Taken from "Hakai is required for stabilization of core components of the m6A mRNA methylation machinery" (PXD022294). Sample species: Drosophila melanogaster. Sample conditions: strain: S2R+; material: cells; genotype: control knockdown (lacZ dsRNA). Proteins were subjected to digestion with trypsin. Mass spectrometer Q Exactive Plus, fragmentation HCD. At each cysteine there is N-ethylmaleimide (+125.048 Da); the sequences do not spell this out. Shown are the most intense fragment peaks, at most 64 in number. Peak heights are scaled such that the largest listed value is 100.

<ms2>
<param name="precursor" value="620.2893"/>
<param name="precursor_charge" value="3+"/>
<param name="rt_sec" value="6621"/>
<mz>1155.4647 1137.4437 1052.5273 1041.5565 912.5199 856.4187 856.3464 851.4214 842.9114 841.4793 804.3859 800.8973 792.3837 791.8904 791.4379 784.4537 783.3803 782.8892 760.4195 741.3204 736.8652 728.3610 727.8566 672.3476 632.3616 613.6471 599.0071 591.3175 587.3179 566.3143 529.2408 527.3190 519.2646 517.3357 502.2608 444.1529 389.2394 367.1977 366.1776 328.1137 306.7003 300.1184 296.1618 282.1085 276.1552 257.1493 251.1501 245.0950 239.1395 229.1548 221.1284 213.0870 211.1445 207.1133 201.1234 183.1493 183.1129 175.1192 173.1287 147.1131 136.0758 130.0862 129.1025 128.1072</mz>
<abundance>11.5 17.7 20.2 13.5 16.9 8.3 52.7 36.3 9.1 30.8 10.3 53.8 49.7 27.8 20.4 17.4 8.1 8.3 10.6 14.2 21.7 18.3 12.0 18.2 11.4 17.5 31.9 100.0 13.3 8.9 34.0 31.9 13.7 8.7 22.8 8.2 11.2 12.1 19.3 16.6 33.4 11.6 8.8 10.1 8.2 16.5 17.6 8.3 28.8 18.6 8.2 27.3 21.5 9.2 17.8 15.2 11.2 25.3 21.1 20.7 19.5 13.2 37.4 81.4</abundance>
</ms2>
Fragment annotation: 147.11 [y1], 591.32 [y5], 296.16 [y5++], 791.44 [y7], 502.26 [y9++], 251.15 [b2], 366.18 [b3], 529.24 [b4], 741.32 [b6], 856.35 [b7], 1155.46 [b10], 129.10 [y1-H2O], 130.09 [y1-NH3], 527.32 [y5-CH4SO], 1137.44 [b10-H2O], 282.11 [int(PDS-H2O)], 300.12 [int(PDS)], 328.11 [int(PDD)], 136.08 [immonium Y]
Possible peptides:
  IHDYPDDPDSIPM[+15.9949]ISK - 99%
Mods: oxidation on M13
Formula: C81H123N19O29S
Monoisotopic mass: 1857.8455 Da
Precursor error: +0.3 ppm
Bonds covered: 9 of 15
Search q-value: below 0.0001
Measured neutral mass: 1857.846 Da
Order taken from the database: I1-H2, P5-D6, P8-D9, P12-S15